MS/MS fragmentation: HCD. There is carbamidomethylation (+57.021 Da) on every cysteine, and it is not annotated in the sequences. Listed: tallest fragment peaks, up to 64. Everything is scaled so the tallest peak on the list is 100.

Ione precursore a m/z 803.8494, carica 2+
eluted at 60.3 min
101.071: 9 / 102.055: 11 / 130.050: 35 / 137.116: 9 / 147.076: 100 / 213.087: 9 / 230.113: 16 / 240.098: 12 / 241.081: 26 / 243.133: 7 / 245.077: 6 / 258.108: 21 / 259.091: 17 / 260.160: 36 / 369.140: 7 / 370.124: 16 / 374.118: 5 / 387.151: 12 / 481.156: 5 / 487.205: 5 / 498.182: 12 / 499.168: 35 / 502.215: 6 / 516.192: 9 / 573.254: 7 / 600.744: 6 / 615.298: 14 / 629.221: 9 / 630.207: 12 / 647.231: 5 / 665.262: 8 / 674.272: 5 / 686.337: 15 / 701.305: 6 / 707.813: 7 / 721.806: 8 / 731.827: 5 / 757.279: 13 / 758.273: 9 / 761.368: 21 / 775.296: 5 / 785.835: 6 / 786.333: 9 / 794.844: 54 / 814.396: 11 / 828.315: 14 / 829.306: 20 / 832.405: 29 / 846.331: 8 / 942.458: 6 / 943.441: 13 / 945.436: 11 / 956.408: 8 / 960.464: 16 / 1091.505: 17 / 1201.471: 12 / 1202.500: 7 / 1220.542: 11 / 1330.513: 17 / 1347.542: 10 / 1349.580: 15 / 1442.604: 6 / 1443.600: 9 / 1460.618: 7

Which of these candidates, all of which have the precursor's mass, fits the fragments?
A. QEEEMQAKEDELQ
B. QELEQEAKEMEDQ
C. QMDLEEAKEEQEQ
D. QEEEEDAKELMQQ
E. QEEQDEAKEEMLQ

The answer is A.

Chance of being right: 99%
Peak identities: a1 = 101.071, immonium E = 102.055, y1-NH3 = 130.050, y1 = 147.076, a2 = 230.113, b2-H2O = 240.098, b2-NH3 = 241.081, y2-NH3 = 243.133, internal-ED = 245.077, b2 = 258.108, internal-EE = 259.091, y2 = 260.160, b3-H2O = 369.140, b3-NH3 = 370.124, internal-EDE = 374.118, b3 = 387.151, y4-NH3 = 487.205, b4-H2O = 498.182, b4-NH3 = 499.168, internal-KEDE = 502.215, b4 = 516.192, b10-H2O(2+) = 600.744, b5-H2O = 629.221, b5-NH3 = 630.207, b5 = 647.231, b11-H2O(2+) = 665.262, b11(2+) = 674.272, b12-H2O(2+) = 721.806, b6-H2O = 757.279, b6-NH3 = 758.273, y6 = 761.368, b6 = 775.296, prec-H2O(2+) = 794.844, y7-H2O = 814.396, b7-H2O = 828.315, b7-NH3 = 829.306, y7 = 832.405, b7 = 846.331, y8-H2O = 942.458, y8-NH3 = 943.441, b8-H2O = 956.408, y8 = 960.464, y9 = 1091.505, b10-NH3 = 1201.471, y10 = 1220.542, b11-NH3 = 1330.513, b11 = 1347.542, y11 = 1349.580, b12-H2O = 1442.604, b12-NH3 = 1443.600, b12 = 1460.618